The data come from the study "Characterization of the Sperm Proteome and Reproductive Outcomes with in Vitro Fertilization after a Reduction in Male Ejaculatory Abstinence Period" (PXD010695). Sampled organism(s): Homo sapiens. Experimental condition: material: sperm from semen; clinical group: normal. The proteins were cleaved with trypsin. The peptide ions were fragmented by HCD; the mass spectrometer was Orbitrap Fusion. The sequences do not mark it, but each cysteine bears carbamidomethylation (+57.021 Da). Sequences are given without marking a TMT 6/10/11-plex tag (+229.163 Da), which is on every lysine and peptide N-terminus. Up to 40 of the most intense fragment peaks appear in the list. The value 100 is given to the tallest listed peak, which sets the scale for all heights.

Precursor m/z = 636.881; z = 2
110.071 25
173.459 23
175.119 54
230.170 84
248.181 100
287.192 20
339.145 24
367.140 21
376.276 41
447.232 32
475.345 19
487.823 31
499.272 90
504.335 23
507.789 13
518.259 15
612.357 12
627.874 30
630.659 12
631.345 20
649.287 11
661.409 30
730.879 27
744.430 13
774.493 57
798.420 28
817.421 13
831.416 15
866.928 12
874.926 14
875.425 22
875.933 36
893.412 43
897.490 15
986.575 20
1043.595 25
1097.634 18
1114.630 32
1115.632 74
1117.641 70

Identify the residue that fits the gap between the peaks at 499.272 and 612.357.
Gap: 113.085 | Match: leucine or isoleucine (L/I) | Residue mass: 113.084

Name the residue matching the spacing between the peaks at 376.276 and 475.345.
Taking the difference yields 99.069, in agreement with valine (V), residue mass 99.068.

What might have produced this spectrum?
GPDIGEVK
Match probability: 98%

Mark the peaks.
mz,ion
230.170,tag ion
287.192,b1
376.276,y1
475.345,y2
499.272,b3
612.357,b4
627.874,parent-H2O++
661.409,y4
774.493,y5
798.420,b6
897.490,b7
986.575,y7